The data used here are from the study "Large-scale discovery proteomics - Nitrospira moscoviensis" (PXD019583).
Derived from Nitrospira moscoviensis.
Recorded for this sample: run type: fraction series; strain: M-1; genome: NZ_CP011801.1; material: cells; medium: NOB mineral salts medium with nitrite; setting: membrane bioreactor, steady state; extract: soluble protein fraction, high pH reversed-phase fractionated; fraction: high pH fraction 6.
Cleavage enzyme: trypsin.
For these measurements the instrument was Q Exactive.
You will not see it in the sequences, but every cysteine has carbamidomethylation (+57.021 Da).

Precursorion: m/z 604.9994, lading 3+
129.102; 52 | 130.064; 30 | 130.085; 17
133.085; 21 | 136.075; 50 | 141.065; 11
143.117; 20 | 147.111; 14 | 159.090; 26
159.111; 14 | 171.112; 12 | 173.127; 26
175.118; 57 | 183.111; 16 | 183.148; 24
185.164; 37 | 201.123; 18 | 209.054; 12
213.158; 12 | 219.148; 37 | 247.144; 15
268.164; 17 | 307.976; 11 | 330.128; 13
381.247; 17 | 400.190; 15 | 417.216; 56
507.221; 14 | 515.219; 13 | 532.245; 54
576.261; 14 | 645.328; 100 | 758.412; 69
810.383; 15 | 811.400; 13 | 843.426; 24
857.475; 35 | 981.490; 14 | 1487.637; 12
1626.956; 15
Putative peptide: FVEEAPIGLVILDNQR
Confidence in the match: 99%
Monoisotopic mass: 1811.9781 Da; Precursor error: -1.0 ppm; Cleavages seen: 9 of 15; Protein match: histidine kinase (NITMOv2_0513, A0A0K2G7X2); Position in protein: 573-588
Peak annotations: 143.12 [int. IG-CO], 171.11 [int. IG], 175.12 [y1], 185.16 [int. LV-CO], 213.16 [int. LV], 219.15 [a2], 247.14 [b2], 268.16 [int. PIG], 330.13 [int. EEA], 381.25 [int. PIGL], 400.19 [y3-NH3], 417.22 [y3], 515.22 [y4-NH3], 532.25 [y4], 576.26 [b5], 645.33 [y5], 758.41 [y6], 843.43 [b8], 857.48 [y7]